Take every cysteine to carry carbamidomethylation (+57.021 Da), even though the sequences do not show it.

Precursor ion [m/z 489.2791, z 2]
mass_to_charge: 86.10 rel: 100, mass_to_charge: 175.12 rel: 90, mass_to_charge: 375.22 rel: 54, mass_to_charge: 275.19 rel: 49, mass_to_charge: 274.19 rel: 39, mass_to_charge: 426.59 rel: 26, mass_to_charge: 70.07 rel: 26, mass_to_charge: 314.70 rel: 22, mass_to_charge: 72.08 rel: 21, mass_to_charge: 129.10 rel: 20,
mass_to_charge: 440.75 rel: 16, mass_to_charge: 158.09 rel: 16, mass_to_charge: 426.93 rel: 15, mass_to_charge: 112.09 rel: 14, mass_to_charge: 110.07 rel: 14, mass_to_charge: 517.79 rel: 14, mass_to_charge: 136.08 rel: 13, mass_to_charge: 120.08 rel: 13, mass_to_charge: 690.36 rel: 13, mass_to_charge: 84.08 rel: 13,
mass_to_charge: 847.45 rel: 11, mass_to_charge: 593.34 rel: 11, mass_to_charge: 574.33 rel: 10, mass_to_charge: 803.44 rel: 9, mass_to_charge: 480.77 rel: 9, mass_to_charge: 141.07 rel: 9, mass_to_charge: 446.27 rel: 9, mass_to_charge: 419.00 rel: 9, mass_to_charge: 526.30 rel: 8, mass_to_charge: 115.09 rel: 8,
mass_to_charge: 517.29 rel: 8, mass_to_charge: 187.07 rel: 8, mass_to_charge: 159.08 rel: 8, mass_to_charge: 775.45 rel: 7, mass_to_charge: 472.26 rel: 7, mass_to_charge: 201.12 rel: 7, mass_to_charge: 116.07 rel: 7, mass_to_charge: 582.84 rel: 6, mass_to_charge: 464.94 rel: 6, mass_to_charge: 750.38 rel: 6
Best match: IDRFSALR
ID confidence: very high
Alternative assignments: none found
Modified residues: none | Calculated mass: 976.5454 Da | Intensity explained: 51% | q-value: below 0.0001 | Organism: Frankia alni
Labelled peaks:
175.12	y1 +R
446.27	y4 +SAL
593.34	y5 +F
375.22	y6++ +R
690.36	b6
803.44	b7 +L
158.09	y1-NH3
847.45	y7-NH3
201.12	a2
775.45	a7
480.77	parent-NH3++
141.07	internal SA-H2O
159.08	internal SA
86.10	L/I immonium
112.09	R-NH3 immonium
120.08	F immonium

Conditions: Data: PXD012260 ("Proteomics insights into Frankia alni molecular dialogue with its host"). Species of origin: Frankia alni ACN14a. The sample: strain: ACN14a. Protease used: trypsin. The mass spectrometer was Q Exactive.